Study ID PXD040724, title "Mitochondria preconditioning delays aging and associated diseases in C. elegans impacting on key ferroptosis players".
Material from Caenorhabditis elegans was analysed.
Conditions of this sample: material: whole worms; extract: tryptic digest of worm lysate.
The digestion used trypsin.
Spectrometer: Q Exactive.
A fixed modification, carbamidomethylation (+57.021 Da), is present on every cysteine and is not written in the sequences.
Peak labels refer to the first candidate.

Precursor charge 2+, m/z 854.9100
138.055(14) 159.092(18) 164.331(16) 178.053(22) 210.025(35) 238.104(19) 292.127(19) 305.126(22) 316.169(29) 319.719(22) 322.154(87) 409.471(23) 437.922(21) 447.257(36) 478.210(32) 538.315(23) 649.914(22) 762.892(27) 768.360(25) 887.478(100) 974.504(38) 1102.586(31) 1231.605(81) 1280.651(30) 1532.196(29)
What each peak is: {"159.092": "imm. W", "292.127": "internal YQ", "322.154": "a2", "447.257": "y4", "478.210": "b3", "887.478": "y8", "974.504": "y9", "1102.586": "y10", "1231.605": "y11"}
Peptide: WYQEQSPETLSNVK
Conf.: 0.90
Also possible: none found
Modifications: none
Theoretical neutral mass: 1707.8104 Da
Error: -2.9 ppm
Matched intensity: 54%
Backbone bonds with an ion: 5 of 13
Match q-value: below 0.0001
Source protein: Esterase cest-33 (cest-33, Q07085)
Protein positions: 273-286
Organism: Caenorhabditis elegans
Order taken from the database: W1-Q3, P7-L10, S11-K14